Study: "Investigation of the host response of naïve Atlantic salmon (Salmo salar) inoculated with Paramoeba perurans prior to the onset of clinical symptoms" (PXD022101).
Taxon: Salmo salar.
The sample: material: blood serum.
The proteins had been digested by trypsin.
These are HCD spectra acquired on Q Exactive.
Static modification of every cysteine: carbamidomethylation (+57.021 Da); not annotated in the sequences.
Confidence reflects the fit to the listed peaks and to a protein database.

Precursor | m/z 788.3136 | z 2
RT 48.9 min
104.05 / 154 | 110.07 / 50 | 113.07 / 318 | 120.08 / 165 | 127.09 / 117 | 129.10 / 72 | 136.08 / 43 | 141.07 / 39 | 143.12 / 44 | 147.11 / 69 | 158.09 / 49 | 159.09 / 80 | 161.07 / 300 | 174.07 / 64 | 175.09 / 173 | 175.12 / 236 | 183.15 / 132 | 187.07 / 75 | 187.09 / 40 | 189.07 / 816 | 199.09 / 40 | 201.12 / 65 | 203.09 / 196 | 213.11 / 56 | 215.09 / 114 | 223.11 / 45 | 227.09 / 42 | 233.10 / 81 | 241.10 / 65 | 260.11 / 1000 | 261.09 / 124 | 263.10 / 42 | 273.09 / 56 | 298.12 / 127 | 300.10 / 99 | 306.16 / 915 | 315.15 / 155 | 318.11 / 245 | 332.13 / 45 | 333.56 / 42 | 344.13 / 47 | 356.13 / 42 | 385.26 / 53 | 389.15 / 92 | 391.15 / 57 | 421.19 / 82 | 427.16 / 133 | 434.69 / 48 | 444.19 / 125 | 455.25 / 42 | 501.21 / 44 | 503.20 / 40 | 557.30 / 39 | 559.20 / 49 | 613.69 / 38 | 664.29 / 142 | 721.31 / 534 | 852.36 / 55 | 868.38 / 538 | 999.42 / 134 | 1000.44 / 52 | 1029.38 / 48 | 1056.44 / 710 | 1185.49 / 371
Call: GMAMEGMFGGWDMR
Est. probability: 0.99
Chemical formula: C66H98N18O19S4
Calculated mass: 1574.6138 Da
Share of listed intensity explained: 74%
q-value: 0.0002
Observed mass: 1574.613 Da
Residues the ladder does not order: G1-M2, G10-W11
Marked peaks: 260.11 -> b3; 306.16 -> y2; 189.07 -> b2; 1056.44 -> y9; 868.38 -> y7; 721.31 -> y6; 1185.49 -> y10; 161.07 -> a2; 318.11 -> internal MEG; 175.12 -> y1; 203.09 -> internal MA; 175.09 -> internal MA-CO; 120.08 -> F immonium; 104.05 -> M immonium; 664.29 -> y5; 999.42 -> y8; 261.09 -> internal ME; 300.10 -> internal MEG-H2O; 389.15 -> internal AMEG; 421.19 -> y3; 233.10 -> internal ME-CO; 159.09 -> W immonium; 187.07 -> internal EG; 391.15 -> b4; 158.09 -> y1-NH3; 559.20 -> b6-H2O; 332.13 -> internal AME